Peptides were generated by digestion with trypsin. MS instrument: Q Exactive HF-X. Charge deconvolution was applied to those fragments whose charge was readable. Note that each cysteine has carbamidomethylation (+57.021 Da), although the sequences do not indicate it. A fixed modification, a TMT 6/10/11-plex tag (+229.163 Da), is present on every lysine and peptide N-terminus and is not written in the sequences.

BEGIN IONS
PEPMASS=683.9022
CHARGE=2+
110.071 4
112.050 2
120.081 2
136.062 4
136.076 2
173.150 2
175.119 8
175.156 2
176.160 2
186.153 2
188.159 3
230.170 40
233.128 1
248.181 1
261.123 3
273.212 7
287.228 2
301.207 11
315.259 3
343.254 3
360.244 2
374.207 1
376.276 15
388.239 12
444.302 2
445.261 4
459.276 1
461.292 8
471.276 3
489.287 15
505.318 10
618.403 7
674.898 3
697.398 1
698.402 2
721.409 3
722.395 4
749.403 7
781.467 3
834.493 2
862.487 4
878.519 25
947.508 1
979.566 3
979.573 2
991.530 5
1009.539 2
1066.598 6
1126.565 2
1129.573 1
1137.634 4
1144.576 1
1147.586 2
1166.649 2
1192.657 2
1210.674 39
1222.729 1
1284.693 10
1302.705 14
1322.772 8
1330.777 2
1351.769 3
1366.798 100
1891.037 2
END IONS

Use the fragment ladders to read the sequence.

A precursor at m/z 683.9022 with charge 2+ means a neutral mass of 1365.790 Da.

y fragments, read from the C-terminus, starting with one water and one proton (19.018):
y1 376.276: +357.258 = K(+229.16)
y2 505.318: +129.042 = E
y3 618.403: +113.085 = L/I
y4 781.467: +163.064 = Y
y5 878.519: +97.052 = P
y6 979.566: +101.047 = T
y7 1066.598: +87.032 = S
Taking the last y ion from MH+ leaves 300.20 = A with the terminal +229.16

Beginning at a proton (1.007), read the b ions from the N-terminus:
b1 301.207: +300.200 = A with the terminal +229.16
b2 388.239: +87.032 = S
b3 489.287: +101.048 = T
b5 749.403: +260.116 = maybe L/I + M(+15.99), or P + Y; order not shown
b6 862.487: +113.084 = L/I
b7 991.530: +129.043 = E
Interval from the last b ion to the full peptide (MH+ less H2O): 357.26 = K(+229.16)

Match = ASTPYIEK, mass (calc.) = 1365.791 Da. The steps do not tell L from I, so the letters chosen there are not shown by the ladders.

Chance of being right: 99%
Peaks accounted for:
immonium Y: 136.076
tag ion: 230.170
a1: 273.212
b1: 301.207
a2: 360.244
int PYI: 374.207
y1: 376.276
b2: 388.239
a3: 461.292
b3-H2O: 471.276
b3: 489.287
y2: 505.318
y3: 618.403
p-H2O²⁺: 674.898
a5: 721.409
b5: 749.403
y4: 781.467
a6: 834.493
b6: 862.487
y5: 878.519
y6: 979.566
b7: 991.530
y7: 1066.598
p: 1366.798